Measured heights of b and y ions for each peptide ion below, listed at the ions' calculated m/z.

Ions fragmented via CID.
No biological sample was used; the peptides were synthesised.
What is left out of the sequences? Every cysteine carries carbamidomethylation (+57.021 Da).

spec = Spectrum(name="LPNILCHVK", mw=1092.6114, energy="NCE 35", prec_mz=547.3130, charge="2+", data={
    490.771: (100.0, "y(8) 2+"),
    656.355: (23.9, "y(5)"),
    442.245: (21.5, "y(7) 2+"),
    883.482: (16.7, "y(7)"),
    438.271: (14.2, "b(4)"),
    325.187: (11.2, "b(3)"),
    769.439: (11.1, "y(6)"),
    947.513: (10.9, "b(8)"),
    848.445: (10.8, "b(7)"),
    424.726: (9.6, "b(7) 2+"),
    385.223: (5.9, "y(6) 2+"),
    711.386: (5.1, "b(6)"),
    383.240: (4.7, "y(3)"),
    211.144: (4.5, "b(2)"),
    474.260: (3.8, "b(8) 2+"),
    246.181: (3.1, "y(2)"),
    980.535: (2.1, "y(8)"),
    543.271: (1.6, "y(4)"),
    272.139: (1.1, "y(4) 2+")
})

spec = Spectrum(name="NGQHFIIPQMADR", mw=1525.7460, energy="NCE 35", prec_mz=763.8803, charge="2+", data={
    717.335: (100.0, "y(6)"),
    810.426: (48.6, "b(7)"),
    830.419: (43.1, "y(7)"),
    943.503: (40.9, "y(8)"),
    697.342: (31.3, "b(6)"),
    1090.571: (31.3, "y(9)"),
    614.319: (30.4, "y(10) 2+"),
    584.258: (22.4, "b(5)"),
    706.859: (18.9, "y(12) 2+"),
    619.311: (14.1, "b(11) 2+"),
    1227.630: (12.0, "y(10)"),
    437.189: (9.2, "b(4)"),
    678.348: (8.5, "y(11) 2+"),
    1352.642: (7.8, "b(12)"),
    620.282: (5.4, "y(5)"),
    676.824: (4.6, "b(12) 2+"),
    1166.578: (3.8, "b(10)"),
    349.174: (2.7, "b(6) 2+"),
    300.130: (2.6, "b(3)"),
    1237.615: (2.6, "b(11)"),
    361.183: (2.6, "y(3)"),
    545.789: (2.5, "y(9) 2+"),
    1035.537: (2.4, "b(9)"),
    359.171: (2.3, "y(6) 2+"),
    492.223: (1.9, "y(4)"),
    907.478: (1.7, "b(8)"),
    290.146: (1.7, "y(2)"),
    415.713: (1.5, "y(7) 2+"),
    454.243: (1.4, "b(8) 2+"),
    472.255: (1.4, "y(8) 2+"),
    518.272: (1.3, "b(9) 2+")
})

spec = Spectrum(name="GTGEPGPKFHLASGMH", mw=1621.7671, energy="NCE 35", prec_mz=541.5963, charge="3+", data={
    639.824: (100.0, "y(12) 2+"),
    640.325: (100.0, "b(13) 2+"),
    732.856: (15.8, "y(14) 2+"),
    734.356: (7.8, "b(15) 2+"),
    502.208: (5.9, "y(5)"),
    345.140: (5.3, "b(4)"),
    561.291: (5.3, "b(11) 2+"),
    504.749: (5.3, "b(10) 2+"),
    615.292: (5.3, "y(6)"),
    562.787: (3.1, "y(10) 2+"),
    591.298: (3.0, "y(11) 2+"),
    431.171: (2.1, "y(4)"),
    668.836: (1.8, "b(14) 2+"),
    1124.567: (1.5, "y(10)"),
    596.809: (1.3, "b(12) 2+"),
    704.346: (1.1, "y(13) 2+"),
    724.362: (1.1, "b(8)"),
    376.679: (0.9, "y(7) 2+"),
    156.077: (0.7, "y(1)"),
    752.351: (0.6, "y(7)"),
    344.139: (0.6, "y(3)"),
    514.261: (0.5, "y(9) 2+"),
    450.213: (0.5, "y(8) 2+"),
    871.431: (0.5, "b(9)"),
    499.215: (0.4, "b(6)"),
    442.193: (0.4, "b(5)"),
    159.076: (0.4, "b(2)"),
    899.419: (0.3, "y(8)"),
    216.089: (0.3, "y(4) 2+"),
    216.098: (0.3, "b(3)"),
    436.219: (0.2, "b(9) 2+"),
    1008.490: (0.2, "b(10)"),
    308.150: (0.2, "y(6) 2+"),
    287.117: (0.2, "y(2)"),
    783.380: (0.2, "y(15) 2+"),
    362.685: (0.1, "b(8) 2+"),
    1181.588: (0.1, "y(11)"),
    1027.514: (0.1, "y(9)"),
    1121.574: (0.1, "b(11)"),
    1278.641: (0.1, "y(12)"),
    172.573: (0.1, "y(3) 2+")
})

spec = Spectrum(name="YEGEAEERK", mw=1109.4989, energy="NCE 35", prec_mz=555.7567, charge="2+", data={
    818.400: (100.0, "y(7)"),
    632.336: (53.8, "y(5)"),
    409.704: (36.5, "y(7) 2+"),
    293.113: (34.0, "b(2)"),
    474.225: (31.9, "y(8) 2+"),
    303.214: (20.1, "y(2)"),
    432.257: (16.1, "y(3)"),
    479.177: (13.1, "b(4)"),
    964.401: (12.3, "b(8)"),
    761.379: (8.5, "y(6)"),
    808.300: (7.3, "b(7)"),
    947.443: (5.8, "y(8)"),
    679.257: (3.9, "b(6)"),
    350.135: (3.3, "b(3)"),
    561.299: (2.9, "y(4)"),
    550.214: (1.2, "b(5)")
})

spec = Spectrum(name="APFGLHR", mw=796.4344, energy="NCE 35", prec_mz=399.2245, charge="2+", data={
    363.706: (100.0, "y(6) 2+"),
    629.352: (45.6, "y(5)"),
    315.180: (44.1, "y(5) 2+"),
    482.283: (27.6, "y(4)"),
    169.097: (9.9, "b(2)"),
    623.330: (9.0, "b(6)"),
    312.169: (7.9, "b(6) 2+"),
    312.178: (7.9, "y(2)"),
    316.166: (7.7, "b(3)"),
    175.119: (7.1, "y(1)"),
    425.262: (5.5, "y(3)"),
    486.271: (3.5, "b(5)"),
    373.187: (2.6, "b(4)"),
    726.405: (1.9, "y(6)"),
    241.645: (0.7, "y(4) 2+")
})

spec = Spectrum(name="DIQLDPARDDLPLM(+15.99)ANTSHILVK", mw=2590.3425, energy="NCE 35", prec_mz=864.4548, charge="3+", data={
    1004.038: (100.0, "y(18) 2+"),
    670.374: (65.5, "y(12) 2+"),
    1252.617: (48.6, "b(11)"),
    1223.126: (39.7, "b(22) 2+"),
    1118.094: (39.0, "y(20) 2+"),
    1139.533: (37.9, "b(10)"),
    982.568: (35.1, "y(9)"),
    726.916: (26.2, "y(13) 2+"),
    570.270: (24.1, "b(10) 2+"),
    675.338: (23.4, "b(12) 2+"),
    805.398: (22.2, "b(14) 2+"),
    696.440: (21.1, "y(6)"),
    1129.603: (20.7, "y(10)"),
    797.488: (18.6, "y(7)"),
    911.531: (18.5, "y(8)"),
    626.812: (18.2, "b(11) 2+"),
    1060.507: (18.1, "b(19) 2+"),
    1024.506: (17.8, "b(9)"),
    784.429: (16.8, "y(14) 2+"),
    357.177: (14.1, "b(3)"),
    1182.123: (13.9, "y(21) 2+"),
    1117.050: (13.6, "b(20) 2+"),
    909.479: (12.8, "b(8)"),
    609.408: (11.5, "y(5)"),
    456.269: (10.8, "y(8) 2+"),
    897.938: (10.5, "b(16) 2+"),
    359.265: (10.4, "y(3)"),
    991.978: (9.9, "b(18) 2+"),
    470.261: (9.7, "b(4)"),
    955.512: (8.6, "y(17) 2+"),
    585.288: (8.5, "b(5)"),
    1339.740: (8.0, "y(12)"),
    455.243: (7.3, "b(8) 2+"),
    1242.688: (6.9, "y(11)"),
    919.993: (6.7, "y(16) 2+"),
    1349.670: (6.7, "b(12)"),
    1238.665: (6.5, "y(22) 2+"),
    948.462: (6.1, "b(17) 2+"),
    682.341: (5.8, "b(6)"),
    753.378: (5.5, "b(7)"),
    1609.789: (5.4, "b(14)"),
    1462.754: (4.8, "b(13)"),
    1452.824: (4.7, "y(13)"),
    472.349: (4.3, "y(4)"),
    399.248: (3.9, "y(7) 2+"),
    512.757: (3.0, "b(9) 2+"),
    1794.869: (1.1, "b(16)"),
    1567.851: (0.6, "y(14)"),
    305.208: (0.5, "y(5) 2+")
})